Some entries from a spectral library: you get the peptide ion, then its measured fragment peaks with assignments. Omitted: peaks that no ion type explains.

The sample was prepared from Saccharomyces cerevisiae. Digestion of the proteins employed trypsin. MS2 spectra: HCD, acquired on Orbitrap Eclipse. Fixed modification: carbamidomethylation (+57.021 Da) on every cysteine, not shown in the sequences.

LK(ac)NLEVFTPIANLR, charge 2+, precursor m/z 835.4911
175.119		90.0 "y1"
284.198		78.4 "b2"
398.241		63.0 "b3"
683.421		52.9 "y6"
784.470		38.8 "y7"
931.536		100.0 "y8"
1030.607		66.6 "y9"
1159.646		75.2 "y10"
1272.736		30.7 "y11"
1386.776		88.0 "y12"
Certainty: confident

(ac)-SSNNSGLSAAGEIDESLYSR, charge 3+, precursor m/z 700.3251
175.119		19.6 "y1"
262.152		11.2 "y2"
272.161		9.6 "internal-LSA"
300.156		7.7 "internal-GEI"
425.216		21.8 "y3"
532.202		10.0 "b5"
538.300		22.2 "y4"
571.212		9.1 "b6-18"
625.332		36.0 "y5"
702.308		8.3 "b7"
754.375		32.8 "y6"
869.402		100.0 "y7"
965.466		11.0 "y8-17"
982.486		35.8 "y8"
1111.530		10.2 "y9"
1168.551		31.1 "y10"
1239.590		11.3 "y11"
Certainty: confident

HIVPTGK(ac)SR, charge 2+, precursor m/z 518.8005
110.071		40.0 "H immonium"
126.092		100.0 "K(ac)-17 immonium"
158.093		15.8 "y1-17"
175.120		38.3 "y1"
223.156		63.7 "a2"
244.141		10.2 "y2-18"
251.151		42.4 "b2"
262.152		13.5 "y2"
332.209		41.7 "b3-18"
350.219		18.2 "b3"
687.380		95.9 "y6"
786.448		81.9 "y7"
899.531		22.1 "y8"
Certainty: confident